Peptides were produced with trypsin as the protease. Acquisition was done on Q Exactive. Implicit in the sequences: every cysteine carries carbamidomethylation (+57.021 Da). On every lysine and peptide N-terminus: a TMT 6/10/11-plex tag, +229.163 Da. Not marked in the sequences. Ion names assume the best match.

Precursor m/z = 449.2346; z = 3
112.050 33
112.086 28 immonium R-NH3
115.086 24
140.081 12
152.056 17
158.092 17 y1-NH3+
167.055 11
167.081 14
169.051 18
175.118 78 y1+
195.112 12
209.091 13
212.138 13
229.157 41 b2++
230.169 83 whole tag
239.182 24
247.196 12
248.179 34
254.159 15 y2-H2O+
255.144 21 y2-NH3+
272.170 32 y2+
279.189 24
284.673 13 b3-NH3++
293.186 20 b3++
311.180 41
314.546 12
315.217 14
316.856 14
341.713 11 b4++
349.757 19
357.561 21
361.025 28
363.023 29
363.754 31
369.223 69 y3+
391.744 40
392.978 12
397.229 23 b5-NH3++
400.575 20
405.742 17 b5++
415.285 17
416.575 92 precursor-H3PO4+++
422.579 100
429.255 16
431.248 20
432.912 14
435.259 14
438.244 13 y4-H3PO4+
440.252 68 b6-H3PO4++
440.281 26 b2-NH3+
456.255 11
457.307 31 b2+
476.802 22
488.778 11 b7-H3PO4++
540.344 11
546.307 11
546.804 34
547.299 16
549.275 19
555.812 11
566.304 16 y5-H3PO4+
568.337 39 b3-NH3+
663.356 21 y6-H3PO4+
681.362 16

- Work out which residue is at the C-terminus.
  Arginine (R)

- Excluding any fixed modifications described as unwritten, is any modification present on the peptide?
  Yes. Present: phosphorylation on S6.

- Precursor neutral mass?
  In daltons, 1344.682, from (m/z − 1.00728) × 3.

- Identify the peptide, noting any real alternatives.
  ARQPQS[Phospho]PPR
Probability: 0.99
Other contenders: none in contention